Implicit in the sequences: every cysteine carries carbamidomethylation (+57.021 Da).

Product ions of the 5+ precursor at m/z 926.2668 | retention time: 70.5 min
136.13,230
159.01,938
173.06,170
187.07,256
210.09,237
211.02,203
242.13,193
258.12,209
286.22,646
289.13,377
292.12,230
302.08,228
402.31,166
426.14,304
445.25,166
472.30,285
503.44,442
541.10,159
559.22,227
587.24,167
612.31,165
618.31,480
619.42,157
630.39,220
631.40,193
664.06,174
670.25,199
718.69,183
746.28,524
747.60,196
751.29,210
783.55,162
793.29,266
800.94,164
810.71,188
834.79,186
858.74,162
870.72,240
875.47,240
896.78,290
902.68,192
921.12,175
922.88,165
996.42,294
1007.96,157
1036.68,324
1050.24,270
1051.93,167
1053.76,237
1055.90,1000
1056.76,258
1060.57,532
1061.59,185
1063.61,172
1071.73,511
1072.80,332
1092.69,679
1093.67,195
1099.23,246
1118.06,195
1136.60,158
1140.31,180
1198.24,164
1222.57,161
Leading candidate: DGLWSAYQDGELQGSGENLAAWHPIKPHGILILGQEQDTLGGR (high, 90%)
Modified residues: none | Formula: C205H312N58O65 | Monoisotopic mass: 4626.2892 Da
Fragment matches: imm Y at 136.13 | imm W at 159.01 | b2 at 173.06 | a3 at 258.12 | b3 at 286.22 | y3 at 289.13 | y4 at 402.31 | b4 at 472.30 | y5 at 503.44 | b5 at 559.22 | b6-H2O at 612.31 | y6 at 618.31 | y6 isotope at 619.42 | b6 at 630.39 | y7 at 746.28 | b7 at 793.29 | y8 at 875.47 | y17²⁺ at 902.68 | parent-H2O⁵⁺ at 922.88 | b9 or y29³⁺ at 1036.68 | y30³⁺ at 1055.90 | y10 at 1060.57 | y10 isotope at 1061.59 | y20²⁺ at 1071.73 | y21²⁺ at 1140.31 | y34³⁺ at 1198.24 | b11 at 1222.57

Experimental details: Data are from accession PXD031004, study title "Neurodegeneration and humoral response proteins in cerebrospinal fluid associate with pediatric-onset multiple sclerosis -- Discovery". The sample was taken from Homo sapiens. Recorded for this sample: material: cerebrospinal fluid; time: first demyelinating attack. The digesting enzyme was trypsin. Run on Orbitrap Fusion. MS2 resolution: low (0.5 m/z tolerance).